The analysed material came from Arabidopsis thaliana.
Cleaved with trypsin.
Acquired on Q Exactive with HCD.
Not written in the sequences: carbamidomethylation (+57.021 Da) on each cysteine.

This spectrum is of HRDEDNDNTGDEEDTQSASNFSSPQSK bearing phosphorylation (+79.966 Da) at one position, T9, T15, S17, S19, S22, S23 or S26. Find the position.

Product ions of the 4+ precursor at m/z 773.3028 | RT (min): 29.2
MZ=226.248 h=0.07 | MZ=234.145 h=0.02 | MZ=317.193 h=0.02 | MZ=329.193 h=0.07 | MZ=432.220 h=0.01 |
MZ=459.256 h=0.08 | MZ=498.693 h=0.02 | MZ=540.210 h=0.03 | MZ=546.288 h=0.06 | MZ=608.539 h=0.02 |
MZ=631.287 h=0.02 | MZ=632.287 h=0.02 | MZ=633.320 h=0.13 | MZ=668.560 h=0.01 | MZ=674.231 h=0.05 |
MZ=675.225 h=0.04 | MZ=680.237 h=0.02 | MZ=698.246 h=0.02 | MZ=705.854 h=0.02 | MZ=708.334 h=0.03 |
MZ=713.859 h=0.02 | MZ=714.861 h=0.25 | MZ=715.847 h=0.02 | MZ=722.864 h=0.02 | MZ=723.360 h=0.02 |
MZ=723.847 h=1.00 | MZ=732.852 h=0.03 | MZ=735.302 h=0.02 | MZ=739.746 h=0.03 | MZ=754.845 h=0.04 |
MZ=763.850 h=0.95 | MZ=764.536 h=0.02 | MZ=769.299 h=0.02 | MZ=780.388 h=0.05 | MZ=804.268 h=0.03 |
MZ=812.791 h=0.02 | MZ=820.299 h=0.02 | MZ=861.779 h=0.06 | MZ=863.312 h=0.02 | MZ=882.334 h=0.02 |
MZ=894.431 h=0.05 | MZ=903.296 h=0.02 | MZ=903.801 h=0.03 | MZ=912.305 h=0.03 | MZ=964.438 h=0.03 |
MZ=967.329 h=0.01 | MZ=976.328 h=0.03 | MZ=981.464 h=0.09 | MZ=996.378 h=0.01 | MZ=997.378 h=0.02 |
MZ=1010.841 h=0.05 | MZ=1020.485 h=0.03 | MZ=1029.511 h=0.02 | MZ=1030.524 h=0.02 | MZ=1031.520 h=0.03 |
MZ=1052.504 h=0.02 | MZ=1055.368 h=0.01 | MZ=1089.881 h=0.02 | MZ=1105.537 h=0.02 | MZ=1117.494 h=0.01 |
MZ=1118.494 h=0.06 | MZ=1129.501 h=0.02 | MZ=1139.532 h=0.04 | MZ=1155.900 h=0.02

T9 fits b11^2 at 675.225, b13^2 at 804.268 and b14^2 at 861.779; the alternative, T15, fails to. The assignment to T9 agrees with b11^2 at 675.225, b14^2 at 861.779 and y11 at 1139.532, while the assignment to S17 does not. b11^2 at 675.225, b14^2 at 861.779 and y9 at 981.464 can be matched with the modification on T9, but not with it on S19. Assigned site T9: HRDEDNDNT(ph)GDEEDTQSASNFSSPQSK.

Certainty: high
Assigned peaks: 234.145 (y2), 459.256 (y4), 498.693 (b8^2), 540.210 (b9-H3PO4^2), 546.288 (y5), 608.539 (b15^3), 633.320 (y6), 675.225 (b11^2), 680.237 (b17^3), 739.746 (b12^2), 780.388 (y7), 804.268 (b13^2), 812.791 (b14-H3PO4^2), 861.779 (b14^2), 863.312 (b15-H3PO4^2), 882.334 (b7), 894.431 (y8), 903.296 (b15-H2O^2), 903.801 (b15-H2O^2 isotope), 912.305 (b15^2), 964.438 (y9-NH3), 967.329 (b16-H2O^2), 976.328 (b16^2), 981.464 (y9), 996.378 (b8), 997.378 (b8 isotope), 1010.841 (b17-H2O^2), 1052.504 (y10), 1055.368 (b18^2), 1089.881 (b19-H2O^2), 1139.532 (y11), 1155.900 (b20^2)